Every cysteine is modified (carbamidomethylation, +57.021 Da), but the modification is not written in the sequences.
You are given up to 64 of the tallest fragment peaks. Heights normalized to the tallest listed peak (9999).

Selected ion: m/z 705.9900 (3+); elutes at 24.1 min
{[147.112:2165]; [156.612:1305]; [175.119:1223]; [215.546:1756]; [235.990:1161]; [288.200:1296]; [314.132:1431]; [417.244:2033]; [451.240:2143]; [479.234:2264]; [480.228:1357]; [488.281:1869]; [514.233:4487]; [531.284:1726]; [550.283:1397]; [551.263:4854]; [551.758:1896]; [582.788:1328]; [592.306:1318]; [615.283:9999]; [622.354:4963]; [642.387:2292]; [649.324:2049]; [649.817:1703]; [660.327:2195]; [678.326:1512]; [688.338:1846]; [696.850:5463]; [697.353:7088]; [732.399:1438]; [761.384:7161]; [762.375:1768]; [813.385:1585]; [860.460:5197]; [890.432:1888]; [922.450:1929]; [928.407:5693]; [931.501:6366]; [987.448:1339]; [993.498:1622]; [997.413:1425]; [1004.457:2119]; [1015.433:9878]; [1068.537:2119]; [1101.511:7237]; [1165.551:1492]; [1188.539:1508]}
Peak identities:
175.119  y1
288.200  y2
314.132  int DTP
417.244  y3
514.233  b4
531.284  y4
551.263  y9++
615.283  b5
660.327  y5
761.384  y6
813.385  b7
890.432  y7
928.407  b8
987.448  y8-NH3
997.413  b9-H2O
1004.457  y8
1015.433  b9
1101.511  y9
1188.539  y10
Leading candidate: NRQDTPTDSPNETENEIR
Match confidence: 0.99
Not ruled out: nothing close
Calculated mass: 2114.9465 Da
Error: +0.8 ppm
Intensity explained: 50%
Backbone bonds with an ion: 13 of 17
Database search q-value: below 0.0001
Source protein: Uncharacterized protein (A0A7M7QRI1)
Residues: 11-28
Order taken from the database: N1-D4, P6-T7
Apparently also in the isolation window: LNNHAQMIANGVK/2 at m/z 705.37, with y1 147.112, b4 479.234, y5 488.281, b6 678.326, y7 732.399, y8 860.460, b8 922.450, y9 931.501

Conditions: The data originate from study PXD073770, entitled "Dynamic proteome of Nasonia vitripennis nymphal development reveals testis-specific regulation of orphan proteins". The sample analysed here came from Nasonia vitripennis. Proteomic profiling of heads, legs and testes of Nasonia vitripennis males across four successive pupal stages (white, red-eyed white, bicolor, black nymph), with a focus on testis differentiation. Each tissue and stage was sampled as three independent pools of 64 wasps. Proteins were proteolysed with trypsin. Spectrometer: Q Exactive HF.